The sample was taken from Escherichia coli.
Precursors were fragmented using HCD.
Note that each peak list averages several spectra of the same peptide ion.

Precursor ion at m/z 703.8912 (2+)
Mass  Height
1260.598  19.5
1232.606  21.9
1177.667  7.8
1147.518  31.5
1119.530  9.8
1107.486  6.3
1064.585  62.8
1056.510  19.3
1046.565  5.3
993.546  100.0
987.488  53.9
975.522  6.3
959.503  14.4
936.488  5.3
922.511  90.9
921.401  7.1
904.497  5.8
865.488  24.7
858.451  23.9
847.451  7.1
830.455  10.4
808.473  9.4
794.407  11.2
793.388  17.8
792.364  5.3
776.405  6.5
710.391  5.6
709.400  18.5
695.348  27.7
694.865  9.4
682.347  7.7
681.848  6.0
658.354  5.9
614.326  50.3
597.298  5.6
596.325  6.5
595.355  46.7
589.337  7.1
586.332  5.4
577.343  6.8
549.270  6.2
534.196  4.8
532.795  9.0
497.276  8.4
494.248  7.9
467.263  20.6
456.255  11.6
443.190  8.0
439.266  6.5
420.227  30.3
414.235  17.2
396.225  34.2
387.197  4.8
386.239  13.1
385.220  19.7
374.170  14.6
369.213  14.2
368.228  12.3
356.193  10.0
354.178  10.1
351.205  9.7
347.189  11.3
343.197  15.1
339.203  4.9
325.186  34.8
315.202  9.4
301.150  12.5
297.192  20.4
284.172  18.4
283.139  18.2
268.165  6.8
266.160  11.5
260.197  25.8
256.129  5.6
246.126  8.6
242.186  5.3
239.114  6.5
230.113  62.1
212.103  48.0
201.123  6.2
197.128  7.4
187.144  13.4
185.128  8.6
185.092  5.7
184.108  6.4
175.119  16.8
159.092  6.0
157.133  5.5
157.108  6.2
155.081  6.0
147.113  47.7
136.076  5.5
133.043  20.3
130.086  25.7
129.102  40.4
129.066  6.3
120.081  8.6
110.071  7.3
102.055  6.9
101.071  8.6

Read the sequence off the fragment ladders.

A neutral mass of 1405.768 Da follows from the precursor at m/z 703.8912 with charge 2+.

Take water plus a proton (19.018) as the start and read the y series from the C-terminus:
y1 147.113: +128.095 = K
y2 284.172: +137.059 = H
y3 385.220: +101.048 = T
y5 595.355: +210.135 = tentatively L/I + P, order unknown
y6 709.400: +114.045 = N
y7 808.473: +99.073 = V
y8 865.488: +57.015 = G
y9 922.511: +57.023 = G
y10 993.546: +71.035 = A
y11 1064.585: +71.039 = A
y12 1177.667: +113.082 = L/I
Remainder from the last y ion to MH+: 229.11 = tentatively Q + T, order unknown

Beginning at a proton (1.007), read the b ions from the N-terminus:
b ion 129.066: +128.059 = tentatively Q, or A + G, order unknown
b ion 230.113: +101.047 = T
b ion 343.197: +113.084 = L/I
b ion 414.235: +71.038 = A

That gives {128.059}TLAAGGVN{210.135}THK; these steps do not settle the rest. L is written for L/I.

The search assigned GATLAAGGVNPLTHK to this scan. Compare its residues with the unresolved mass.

- GA: calculated 128.059, observed 128.059
- PL: calculated 210.137, observed 210.135
The peptide's calculated mass is 1405.768 Da.

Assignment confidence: 0.99
Explained peaks: 101.071 a2+; 110.071 Imm-H; 129.066 b2+; 129.102 y1-H2O+; 130.086 y1-NH3+; 147.113 y1+; 157.133 int LA-CO; 185.128 int LA; 212.103 b3-H2O+; 230.113 b3+; 239.114 int TH; 266.160 y2-H2O+; 284.172 y2+; 315.202 a4+; 325.186 b4-H2O+; 343.197 b4+; 385.220 y3+; 386.239 a5+; 396.225 b5-H2O+; 414.235 b5+; 467.263 b6-H2O+; 497.276 y10++; 532.795 y11++; 577.343 y5-H2O+; 589.337 y12++; 595.355 y5+; 709.400 y6+; 808.473 y7+; 865.488 y8+; 904.497 y9-H2O+; 922.511 y9+; 993.546 y10+; 1046.565 y11-H2O+; 1064.585 y11+; 1177.667 y12+